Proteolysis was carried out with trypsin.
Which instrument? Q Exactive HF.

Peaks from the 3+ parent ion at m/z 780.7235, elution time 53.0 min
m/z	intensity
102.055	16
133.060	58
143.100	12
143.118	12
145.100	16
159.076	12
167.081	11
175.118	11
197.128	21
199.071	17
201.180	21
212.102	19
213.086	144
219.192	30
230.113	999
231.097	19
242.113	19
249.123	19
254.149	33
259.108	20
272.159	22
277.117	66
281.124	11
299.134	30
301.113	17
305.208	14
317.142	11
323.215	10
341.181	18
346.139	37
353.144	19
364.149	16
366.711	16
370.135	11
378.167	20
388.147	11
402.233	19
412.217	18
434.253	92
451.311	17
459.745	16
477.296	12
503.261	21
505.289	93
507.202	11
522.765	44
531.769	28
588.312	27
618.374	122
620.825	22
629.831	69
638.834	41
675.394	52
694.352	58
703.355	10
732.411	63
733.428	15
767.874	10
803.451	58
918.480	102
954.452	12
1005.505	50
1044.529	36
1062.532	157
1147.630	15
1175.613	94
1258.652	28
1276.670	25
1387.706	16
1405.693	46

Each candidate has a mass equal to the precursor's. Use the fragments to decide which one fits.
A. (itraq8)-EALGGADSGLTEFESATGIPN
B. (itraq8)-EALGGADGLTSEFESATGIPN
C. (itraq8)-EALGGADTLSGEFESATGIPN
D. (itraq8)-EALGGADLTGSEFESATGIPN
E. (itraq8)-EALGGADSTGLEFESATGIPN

A
b and y ions matched in the spectrum: 14 for A, 11 for B, 11 for C, 11 for D and 12 for E.

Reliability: 99%
Marked peaks: y1 = 133.06; y2 = 230.11; b1 = 434.25; b2 = 505.29; b3 = 618.37; b4 = 675.39; b5 = 732.41; b6 = 803.45; b7 = 918.48; b8 = 1005.51; b9 = 1062.53; b10 = 1175.61; b11 = 1276.67; b12 = 1405.69; y2-H2O = 212.10; y2-NH3 = 213.09; b9-H2O = 1044.53; b11-H2O = 1258.65; b12-H2O = 1387.71; a2 = 477.30; int. SA = 159.08; int. TE = 231.10; int. EF-CO = 249.12; int. GLT-H2O = 254.15; int. EF-H2O = 259.11; int. GLT = 272.16; int. EF = 277.12; int. GGAD = 301.11; int. SATG = 317.14; int. FES-H2O = 346.14; int. FES = 364.15; int. TEF = 378.17; int. TEFE = 507.20; imm. E = 102.06; cleaved tag = 305.21